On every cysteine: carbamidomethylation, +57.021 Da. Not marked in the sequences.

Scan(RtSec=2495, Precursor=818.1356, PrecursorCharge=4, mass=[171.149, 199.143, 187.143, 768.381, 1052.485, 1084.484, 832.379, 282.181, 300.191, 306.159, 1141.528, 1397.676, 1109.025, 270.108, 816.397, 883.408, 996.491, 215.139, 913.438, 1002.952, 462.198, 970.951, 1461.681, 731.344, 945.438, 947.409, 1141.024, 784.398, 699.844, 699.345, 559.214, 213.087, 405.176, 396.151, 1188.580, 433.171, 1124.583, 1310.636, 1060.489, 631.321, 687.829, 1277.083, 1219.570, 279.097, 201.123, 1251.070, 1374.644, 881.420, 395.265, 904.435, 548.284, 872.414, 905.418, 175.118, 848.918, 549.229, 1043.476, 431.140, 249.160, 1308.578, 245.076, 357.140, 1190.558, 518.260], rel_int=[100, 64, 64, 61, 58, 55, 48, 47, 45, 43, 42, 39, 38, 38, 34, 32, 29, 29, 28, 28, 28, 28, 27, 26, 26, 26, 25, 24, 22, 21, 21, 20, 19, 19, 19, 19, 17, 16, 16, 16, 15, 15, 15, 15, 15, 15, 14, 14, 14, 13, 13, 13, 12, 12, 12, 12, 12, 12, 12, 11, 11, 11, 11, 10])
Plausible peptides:
- VVTLSGPDGYIYDEEGISGEKIDHM(+15.99)LEMR (confidence 98%)
PTMs: oxidation on M25; Elemental formula: C141H221N35O50S2; Precursor mass error: -4.1 ppm; Bond coverage: 18 of 28; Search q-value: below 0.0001; Taxon: Flavobacterium johnsoniae; Precursor neutral mass: 3268.513 Da
Ions assigned: 171.149 is a2 | 175.118 is y1 | 187.143 is int. TL-CO | 199.143 is b2 | 201.123 is int. VT | 213.087 is int. PD | 215.139 is int. TL | 245.076 is int. DE | 270.108 is int. GPD | 279.097 is int. YD | 282.181 is b3-H2O | 300.191 is b3 | 306.159 is y2 | 357.140 is int. SGPD | 395.265 is b4-H2O | 431.140 is int. DEEG | 433.171 is int. PDGY | 548.284 is y4 | 631.321 is y5-CH4SO | 687.829 is y11++ | 699.345 is y12-CH4SO++ | 699.844 is y12-CH4SO++ isotope | 731.344 is y12++ | 768.381 is y6-CH4SO | 784.398 is y14-CH4SO++ | 816.397 is y14++ | 832.379 is y6 | 883.408 is y7-CH4SO | 913.438 is y16-CH4SO++ | 945.438 is y16++ | 947.409 is y7 | 970.951 is y17-CH4SO++ | 996.491 is y8-CH4SO | 1002.952 is y17++ | 1052.485 is y18-CH4SO++ | 1060.489 is y8 | 1084.484 is y18++ | 1109.025 is y19-CH4SO++ | 1124.583 is y9-CH4SO | 1141.024 is y19++ | 1141.528 is y19++ isotope | 1188.580 is y9 | 1251.070 is y21++ | 1308.578 is y22++ | 1374.644 is y11 | 1397.676 is y12-CH4SO | 1461.681 is y12

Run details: Sample from Flavobacterium johnsoniae UW101. The sample: strain: UW101; extract: SDS-PAGE gel bands, trypsin digest. Enzymatic digestion was performed using trypsin. Instrument: Orbitrap Fusion Lumos.